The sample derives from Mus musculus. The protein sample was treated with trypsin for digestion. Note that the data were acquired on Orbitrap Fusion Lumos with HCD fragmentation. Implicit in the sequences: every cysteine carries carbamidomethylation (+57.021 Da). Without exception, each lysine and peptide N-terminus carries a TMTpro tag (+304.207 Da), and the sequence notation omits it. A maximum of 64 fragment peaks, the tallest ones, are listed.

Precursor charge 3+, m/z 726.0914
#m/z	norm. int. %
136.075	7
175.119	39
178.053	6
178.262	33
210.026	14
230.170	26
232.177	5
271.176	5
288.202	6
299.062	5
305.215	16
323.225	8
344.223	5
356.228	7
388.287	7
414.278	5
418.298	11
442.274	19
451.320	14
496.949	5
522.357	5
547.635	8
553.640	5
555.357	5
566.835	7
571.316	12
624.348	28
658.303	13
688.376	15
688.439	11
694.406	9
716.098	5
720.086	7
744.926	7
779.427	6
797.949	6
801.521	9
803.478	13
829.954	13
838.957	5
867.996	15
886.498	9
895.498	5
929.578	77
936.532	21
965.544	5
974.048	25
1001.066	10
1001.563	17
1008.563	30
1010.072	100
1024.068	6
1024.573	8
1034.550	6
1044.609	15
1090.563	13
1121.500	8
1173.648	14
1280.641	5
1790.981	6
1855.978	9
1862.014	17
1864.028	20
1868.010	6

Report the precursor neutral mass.
(m/z − 1.00728) × 3 = 2175.252 Da.

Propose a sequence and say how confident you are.
HEKEDGAISTIVLR (99%)

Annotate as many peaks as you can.
175.119 → y1+
271.176 → y2-NH3+
288.202 → y2+
305.215 → whole tag
414.278 → a1+
442.274 → b1+
566.835 → b4++
571.316 → b2+
624.348 → b5++
688.376 → b7++
688.439 → y6+
720.086 → parent-H2O+++
744.926 → b8++
779.427 → b9-H2O++
801.521 → y7+
803.478 → y12++
829.954 → b10-H2O++
838.957 → b10++
867.996 → y13++
886.498 → b11-H2O++
895.498 → b11++
929.578 → y9+
936.532 → b12-NH3++
1044.609 → y10+
1173.648 → y11+

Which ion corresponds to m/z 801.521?
Assignment for m/z 801.521: y7+, i.e. the last 7 residues (ISTIVLR), charge 1+.